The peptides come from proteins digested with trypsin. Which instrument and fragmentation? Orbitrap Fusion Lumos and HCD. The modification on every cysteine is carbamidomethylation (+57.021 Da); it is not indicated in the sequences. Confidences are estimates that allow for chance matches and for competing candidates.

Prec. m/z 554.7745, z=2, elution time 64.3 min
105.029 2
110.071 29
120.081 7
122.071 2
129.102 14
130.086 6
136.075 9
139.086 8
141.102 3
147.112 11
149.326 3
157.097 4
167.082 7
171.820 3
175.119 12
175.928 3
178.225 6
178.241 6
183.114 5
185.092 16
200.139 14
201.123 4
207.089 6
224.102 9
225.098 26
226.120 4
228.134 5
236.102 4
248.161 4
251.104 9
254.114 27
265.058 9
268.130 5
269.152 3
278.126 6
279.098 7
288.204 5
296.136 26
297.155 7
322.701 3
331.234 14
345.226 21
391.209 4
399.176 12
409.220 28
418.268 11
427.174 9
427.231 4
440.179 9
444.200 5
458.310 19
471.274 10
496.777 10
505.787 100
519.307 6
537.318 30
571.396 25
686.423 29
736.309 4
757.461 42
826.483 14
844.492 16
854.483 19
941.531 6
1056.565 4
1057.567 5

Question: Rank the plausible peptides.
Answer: S[Phospho]PSADLLGLR
Conf.: near certain

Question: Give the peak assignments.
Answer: 157.097 internal PS-CO | 167.082 b2-H3PO4 | 175.119 y1 | 185.092 internal PS | 254.114 b3-H3PO4 | 265.058 b2 | 288.204 y2 | 345.226 y3 | 440.179 b5-H3PO4 | 458.310 y4 | 471.274 y9++ | 505.787 parent-H3PO4++ | 571.396 y5 | 686.423 y6 | 757.461 y7 | 826.483 y8-H2O | 844.492 y8

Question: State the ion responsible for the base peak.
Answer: Assignment for m/z 505.787: parent-H3PO4++, i.e. the whole peptide after loss of phosphoric acid.

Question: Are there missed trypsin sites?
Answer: No site was missed.

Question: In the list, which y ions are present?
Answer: y1, y2, y3, y4, y5, y6, y7, y8 and y9.

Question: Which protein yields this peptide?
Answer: AP-2 complex subunit alpha-1 (Ap2a1, P17426), residues 655 to 664.